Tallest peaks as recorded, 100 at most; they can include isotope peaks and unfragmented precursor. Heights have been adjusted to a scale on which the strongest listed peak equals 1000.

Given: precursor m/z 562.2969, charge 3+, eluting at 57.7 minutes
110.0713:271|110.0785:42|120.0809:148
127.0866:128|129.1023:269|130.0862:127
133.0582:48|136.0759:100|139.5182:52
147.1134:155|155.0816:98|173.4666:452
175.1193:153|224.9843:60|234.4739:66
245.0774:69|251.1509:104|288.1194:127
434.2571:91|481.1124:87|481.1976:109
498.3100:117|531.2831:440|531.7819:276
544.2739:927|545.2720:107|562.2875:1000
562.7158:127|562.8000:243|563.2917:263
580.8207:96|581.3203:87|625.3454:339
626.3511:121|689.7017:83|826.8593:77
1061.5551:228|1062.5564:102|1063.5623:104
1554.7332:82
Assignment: GPQELVPTTHPGQPAR - fairly confident
Precursor mass error: -0.2 ppm
Explained intensity: 32%
Bond coverage: 5 of 15
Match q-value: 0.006
Observed mass: 1683.869 Da
Order not fixed by the main ion series: G1-P2, Q3-L5, P7-H10, P11-A15
Matched peaks: y1 175.1193, y6 625.3454, y10 1061.5551, y10++ 531.2831, y11++ 580.8207, b2 155.0816, a2 127.0866, imm. H 110.0713, y10++ isotope 531.7819, y11++ isotope 581.3203, y6 isotope 626.3511, y10 isotope 1062.5564, y10 2nd isotope 1063.5623

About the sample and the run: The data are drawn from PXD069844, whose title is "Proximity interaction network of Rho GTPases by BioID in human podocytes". The sample derives from Homo sapiens. Sample conditions: material: immortalized podocytes, streptavidin pulldown; treatment: BioID bait Rac1; genotype: nucleotide-free mutant. Proteins were cut into peptides with trypsin. Measurements were performed with Orbitrap Fusion as the instrument.